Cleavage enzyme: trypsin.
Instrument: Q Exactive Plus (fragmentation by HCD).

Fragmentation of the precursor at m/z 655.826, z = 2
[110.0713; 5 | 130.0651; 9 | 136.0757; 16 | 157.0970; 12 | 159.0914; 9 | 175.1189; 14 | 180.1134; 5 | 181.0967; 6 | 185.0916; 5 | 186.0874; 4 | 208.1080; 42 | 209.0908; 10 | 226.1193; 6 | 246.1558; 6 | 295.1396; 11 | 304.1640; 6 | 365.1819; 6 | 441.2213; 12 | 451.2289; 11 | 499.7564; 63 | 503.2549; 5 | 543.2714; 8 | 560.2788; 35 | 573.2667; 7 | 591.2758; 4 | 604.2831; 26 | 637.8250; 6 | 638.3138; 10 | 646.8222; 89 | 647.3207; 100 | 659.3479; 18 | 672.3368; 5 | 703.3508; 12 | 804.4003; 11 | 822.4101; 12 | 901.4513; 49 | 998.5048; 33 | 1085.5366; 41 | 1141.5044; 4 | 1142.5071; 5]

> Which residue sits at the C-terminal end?
R, arginine.

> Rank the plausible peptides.
QPSPPTVYHER, probability 99%

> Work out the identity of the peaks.
precursor-NH3²⁺ (647.3207); precursor-H2O²⁺ (646.8222); y8²⁺ (499.7564); y7 (901.4513); b2-H2O (208.1080); y9 (1085.5366); y8 (998.5048); y4 (604.2831); imm. Y (136.0757); y1 (175.1189); y5 (703.3508); y3 (441.2213); int(PS-CO) (157.0970); y7²⁺ (451.2289); y6 (804.4003); b3-H2O (295.1396); b2-NH3 (209.0908); y9²⁺ (543.2714); b2 (226.1193); y2 (304.1640); imm. H (110.0713); int(PS) (185.0916); b6-NH3 (591.2758)

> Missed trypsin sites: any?
No, none.

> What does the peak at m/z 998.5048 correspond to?
Ion: y8. m/z: 998.5048. Corresponds to the last 8 residues (PPTVYHER), charge 1+.

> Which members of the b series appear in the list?
b2.

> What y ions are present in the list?
y1, y2, y3, y4, y5, y6, y7, y8 and y9.